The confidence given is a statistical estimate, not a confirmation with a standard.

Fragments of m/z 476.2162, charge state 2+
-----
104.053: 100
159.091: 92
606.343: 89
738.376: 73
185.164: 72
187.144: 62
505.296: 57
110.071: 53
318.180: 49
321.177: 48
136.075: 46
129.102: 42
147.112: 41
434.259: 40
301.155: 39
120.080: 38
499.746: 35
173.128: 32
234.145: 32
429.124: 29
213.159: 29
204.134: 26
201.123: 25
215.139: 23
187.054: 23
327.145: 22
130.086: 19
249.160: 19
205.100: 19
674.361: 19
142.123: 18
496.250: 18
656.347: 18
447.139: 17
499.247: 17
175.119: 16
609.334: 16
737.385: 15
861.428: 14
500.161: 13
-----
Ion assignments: 147.112 = y1+; 234.145 = y2+; 321.177 = y3+; 434.259 = y4+; 505.296 = y5+; 606.343 = y6+; 737.385 = y7+; 447.139 = b4+; 129.102 = y1-H2O+; 130.086 = y1-NH3+; 429.124 = b4-H2O+; 500.161 = b5-H2O+; 187.054 = a2+; 104.053 = immonium M
Hits:
* C[Pyro-carbamidomethyl]AMTALSSK (75%)

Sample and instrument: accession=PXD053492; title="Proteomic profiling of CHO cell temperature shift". Sample: Cricetulus griseus. Sample conditions: strain: CHO-K1 (monoclonal antibody producing); material: cells; medium: SFM-II; treatment: 37 °C (no shift). Protease: trypsin. Acquisition: HCD on Orbitrap Eclipse.